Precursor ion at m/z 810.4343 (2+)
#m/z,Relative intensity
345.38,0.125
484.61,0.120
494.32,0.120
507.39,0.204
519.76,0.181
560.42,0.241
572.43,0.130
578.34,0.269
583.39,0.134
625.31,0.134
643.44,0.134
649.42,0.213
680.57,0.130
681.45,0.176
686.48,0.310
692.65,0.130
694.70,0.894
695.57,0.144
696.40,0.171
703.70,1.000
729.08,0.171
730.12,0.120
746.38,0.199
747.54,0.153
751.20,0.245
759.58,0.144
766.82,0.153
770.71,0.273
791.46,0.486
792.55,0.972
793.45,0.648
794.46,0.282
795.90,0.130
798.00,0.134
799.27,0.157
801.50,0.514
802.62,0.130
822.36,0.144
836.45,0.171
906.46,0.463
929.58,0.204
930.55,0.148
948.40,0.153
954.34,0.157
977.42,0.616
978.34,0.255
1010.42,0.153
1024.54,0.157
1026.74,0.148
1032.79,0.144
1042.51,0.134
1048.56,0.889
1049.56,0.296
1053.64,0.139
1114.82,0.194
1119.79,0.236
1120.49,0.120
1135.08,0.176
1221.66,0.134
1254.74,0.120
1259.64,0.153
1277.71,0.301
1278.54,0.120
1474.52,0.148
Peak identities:
y5: 507.39
y6 +A: 578.34
y8 +TL: 792.55
y9 +N: 906.46
y10 +A: 977.42
y11 +A: 1048.56
y12 +A: 1119.79
y14 +GT: 1277.71
y15++ +Q: 703.70
b6: 572.43
b7 +A: 643.44
b10 +ANT: 929.58
b11 +L: 1042.51
y14-H2O: 1259.64
b7-H2O: 625.31
b8-H2O: 696.40
b11-H2O: 1024.54
y12++ or y6-H2O: 560.42
precursor-H2O++: 801.50
y8 M+1: 793.45
b10 M+1: 930.55
y10 M+1: 978.34
y11 M+1: 1049.56
y14 M+1: 1278.54
Candidate: TIQGTAAANTLATTGTK
Est. probability: 0.99
Mods: none
Formula: C67H118N20O26
Theoretical neutral mass: 1618.8526 Da
Mass error: +0.9 ppm
Precursor neutral mass: 1618.854 Da
Order not fixed by the main ion series: T1-I2, G4-T5, T13-K17

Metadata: Species in the dataset: Bathymodiolus thermophilus and Bathymodiolus azoricus. Cleaved with trypsin. MS2 resolution: low (0.5 m/z tolerance).